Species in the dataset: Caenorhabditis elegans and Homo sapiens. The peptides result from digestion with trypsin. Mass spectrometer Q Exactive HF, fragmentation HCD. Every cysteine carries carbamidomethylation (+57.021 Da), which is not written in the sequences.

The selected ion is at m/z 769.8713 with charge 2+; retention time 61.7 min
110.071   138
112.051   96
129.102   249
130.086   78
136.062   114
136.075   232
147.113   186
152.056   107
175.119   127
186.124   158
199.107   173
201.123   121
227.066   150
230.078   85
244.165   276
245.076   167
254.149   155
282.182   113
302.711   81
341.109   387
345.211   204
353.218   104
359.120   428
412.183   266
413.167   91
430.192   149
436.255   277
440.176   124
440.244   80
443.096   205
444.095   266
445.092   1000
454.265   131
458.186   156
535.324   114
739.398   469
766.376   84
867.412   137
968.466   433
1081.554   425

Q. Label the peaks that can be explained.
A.
147.113 y1
244.165 y2
345.211 y3
766.376 y7
867.412 y8
968.466 y9
1081.554 y10
245.076 b2
359.120 b3
458.186 b4
129.102 y1-H2O
130.086 y1-NH3
227.066 b2-H2O
341.109 b3-H2O
440.176 b4-H2O
430.192 a4
199.107 internal-TP
230.078 internal-DN
136.075 imm. Y

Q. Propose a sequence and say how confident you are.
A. EDNVITTNSGYTPK
Confidence: secure
Alternatives: none close

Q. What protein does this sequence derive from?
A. DOMON domain-containing protein Y73F4A.1 (Y73F4A.1, Q9XWC2, Caenorhabditis elegans), residues 76 to 89.